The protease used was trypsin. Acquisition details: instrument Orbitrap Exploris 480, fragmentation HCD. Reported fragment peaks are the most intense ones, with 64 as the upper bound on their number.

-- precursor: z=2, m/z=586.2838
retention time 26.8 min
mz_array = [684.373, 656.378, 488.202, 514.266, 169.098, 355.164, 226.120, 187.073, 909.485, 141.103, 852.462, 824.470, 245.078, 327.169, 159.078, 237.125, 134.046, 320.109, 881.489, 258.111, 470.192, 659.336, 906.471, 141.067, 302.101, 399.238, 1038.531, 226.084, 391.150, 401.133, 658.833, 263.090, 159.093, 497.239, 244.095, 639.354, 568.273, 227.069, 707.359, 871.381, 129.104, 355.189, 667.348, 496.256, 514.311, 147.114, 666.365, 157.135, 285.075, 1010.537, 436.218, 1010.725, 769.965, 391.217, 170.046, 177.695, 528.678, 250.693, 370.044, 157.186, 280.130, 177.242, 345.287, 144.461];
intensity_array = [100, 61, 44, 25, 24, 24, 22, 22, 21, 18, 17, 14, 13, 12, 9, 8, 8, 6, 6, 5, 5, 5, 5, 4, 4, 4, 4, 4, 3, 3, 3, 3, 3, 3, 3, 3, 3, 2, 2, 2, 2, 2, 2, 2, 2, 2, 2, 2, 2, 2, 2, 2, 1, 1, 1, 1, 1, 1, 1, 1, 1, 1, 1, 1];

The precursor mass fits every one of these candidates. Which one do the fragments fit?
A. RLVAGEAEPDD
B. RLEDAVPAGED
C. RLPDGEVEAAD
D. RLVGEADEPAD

Option: B; peptide: RLEDAVPAGED.

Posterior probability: 0.99
Explained peaks:
134.05,y1
141.10,int PA-CO
159.08,int DA-CO
169.10,int PA
187.07,int DA
226.12,int PAG
245.08,y2-H2O
258.11,int AGE
263.09,y2
302.10,y3-H2O
320.11,y3
355.16,int PAGE
391.15,y4
391.22,b7²⁺
399.24,b3
470.19,y5-H2O
488.20,y5
496.26,b4-H2O
497.24,b4-NH3
514.27,b4
568.27,b5-NH3
656.38,a6
666.37,b6-H2O
667.35,b6-NH3
684.37,b6
824.47,a8
852.46,b8
881.49,a9
909.49,b9
1010.54,a10
1038.53,b10